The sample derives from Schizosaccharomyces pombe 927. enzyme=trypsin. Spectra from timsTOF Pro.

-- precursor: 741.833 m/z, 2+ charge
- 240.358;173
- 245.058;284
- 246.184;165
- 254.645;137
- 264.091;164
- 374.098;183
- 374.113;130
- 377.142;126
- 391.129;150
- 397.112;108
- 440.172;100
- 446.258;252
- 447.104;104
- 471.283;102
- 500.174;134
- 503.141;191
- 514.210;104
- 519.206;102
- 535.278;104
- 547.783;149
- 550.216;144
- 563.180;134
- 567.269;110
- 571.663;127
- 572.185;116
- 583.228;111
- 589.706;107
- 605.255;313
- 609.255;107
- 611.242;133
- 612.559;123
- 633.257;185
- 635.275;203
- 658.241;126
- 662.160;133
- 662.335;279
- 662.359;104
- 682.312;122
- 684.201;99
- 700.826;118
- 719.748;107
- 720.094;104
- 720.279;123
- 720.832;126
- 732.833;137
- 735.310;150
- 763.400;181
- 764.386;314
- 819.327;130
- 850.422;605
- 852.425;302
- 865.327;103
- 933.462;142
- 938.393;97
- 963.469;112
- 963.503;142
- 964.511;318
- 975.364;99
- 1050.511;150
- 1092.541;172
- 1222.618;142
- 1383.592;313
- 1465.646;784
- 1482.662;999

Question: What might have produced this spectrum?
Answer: M[Oxidation]NEELSTTDEAVK
How sure: very strong, 99%

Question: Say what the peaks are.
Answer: 245.058 b2-NH3, 246.184 y2, 374.098 b3-NH3, 391.129 b3, 446.258 y4, 503.141 b4-NH3, 633.257 b5, 662.335 y6, 720.279 b6, 732.833 parent-H2O++, 850.422 y8, 963.503 y9, 1092.541 y10, 1482.662 parent

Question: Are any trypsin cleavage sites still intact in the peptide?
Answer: Zero missed sites.

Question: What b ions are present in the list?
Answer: b3, b5 and b6.

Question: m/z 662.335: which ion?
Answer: The peak at m/z 662.335 is the ion y6, which here means the last 6 residues (TDEAVK), charge 1+.

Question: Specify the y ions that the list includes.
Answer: y2, y4, y6, y8, y9 and y10.